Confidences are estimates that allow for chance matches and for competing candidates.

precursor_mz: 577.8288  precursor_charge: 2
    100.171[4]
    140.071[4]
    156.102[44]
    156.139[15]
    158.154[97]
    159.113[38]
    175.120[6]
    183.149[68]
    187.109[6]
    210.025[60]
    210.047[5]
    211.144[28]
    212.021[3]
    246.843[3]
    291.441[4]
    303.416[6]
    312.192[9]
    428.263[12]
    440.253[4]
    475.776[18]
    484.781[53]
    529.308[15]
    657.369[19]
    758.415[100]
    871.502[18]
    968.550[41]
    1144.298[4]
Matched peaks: 175.120 y1 +R; 428.263 y4 +GPV; 529.308 y5 +T; 657.369 y6 +Q; 758.415 y7 +T; 871.502 y8 +I; 968.550 y9 +P; 484.781 y9++; 187.109 b2 +SV; 475.776 y9-H2O++; 159.113 a2; 183.149 internal PI-CO; 211.144 internal PI; 312.192 internal PIT; 440.253 internal PITQ
Candidates:
* SVPITQTGPVR - 99%
Mods: none; Theoretical neutral mass: 1153.6455 Da; Error: -2.1 ppm; Share of listed intensity explained: 64%; Bond coverage: 7 of 10; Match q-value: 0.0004

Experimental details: The proteins were cleaved with trypsin. Instrument and fragmentation method: Q Exactive, HCD.